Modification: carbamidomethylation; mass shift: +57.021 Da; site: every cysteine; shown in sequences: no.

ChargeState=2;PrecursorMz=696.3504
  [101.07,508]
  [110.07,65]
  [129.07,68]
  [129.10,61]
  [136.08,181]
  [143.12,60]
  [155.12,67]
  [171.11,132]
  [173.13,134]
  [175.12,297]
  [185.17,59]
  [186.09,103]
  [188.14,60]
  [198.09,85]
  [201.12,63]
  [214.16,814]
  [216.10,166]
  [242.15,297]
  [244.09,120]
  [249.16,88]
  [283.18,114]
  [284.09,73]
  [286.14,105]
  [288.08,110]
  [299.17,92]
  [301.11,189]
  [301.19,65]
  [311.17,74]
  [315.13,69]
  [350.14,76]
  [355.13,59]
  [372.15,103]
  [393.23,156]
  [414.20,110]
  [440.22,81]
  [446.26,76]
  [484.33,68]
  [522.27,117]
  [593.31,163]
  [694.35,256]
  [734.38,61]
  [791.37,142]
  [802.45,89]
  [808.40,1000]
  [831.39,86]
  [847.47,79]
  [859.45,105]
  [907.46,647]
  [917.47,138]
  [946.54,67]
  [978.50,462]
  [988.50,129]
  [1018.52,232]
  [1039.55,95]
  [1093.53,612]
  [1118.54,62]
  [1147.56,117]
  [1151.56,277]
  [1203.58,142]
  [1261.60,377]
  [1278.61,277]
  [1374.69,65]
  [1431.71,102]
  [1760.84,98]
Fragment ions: Imm-Q 101.07, a2 143.12, b2 171.11, y1 175.12, int. GQ 186.09, int. NT-H2O 198.09, int. NT 216.10, int. QD 244.09, int. DAV 286.14, b3 299.17, int. GQD 301.11, int. QDA 315.13, int. GQDA 372.15, y3 393.23, b4 414.20, y4 522.27, y5 593.31, y6 694.35, y7-NH3 791.37, y7 808.40, y8 907.46, y9 978.50, y10 1093.53, y11-H2O 1203.58, y12 1278.61
Top hit: IGQDAVNTAEAFR, 0.99
Elemental formula: C59H94N18O21
Monoisotopic mass: 1390.6841 Da
Precursor mass error: +1.5 ppm
Protein match: Signal recognition particle protein (ffh, A0ABY3YXF2)
Location: 227-239
Taxon: Streptomyces rimosus
Cleavage: one end was not made by the enzyme

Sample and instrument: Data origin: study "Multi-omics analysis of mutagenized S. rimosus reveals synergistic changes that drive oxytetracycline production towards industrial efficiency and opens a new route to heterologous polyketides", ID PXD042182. The sample is from Streptomyces rimosus subsp. rimosus. Sample conditions: material: cells. enzyme=trypsin. The mass spectrometer used for acquisition was Q Exactive HF. Fragments with a clear isotope pattern were recalculated as singly charged ions.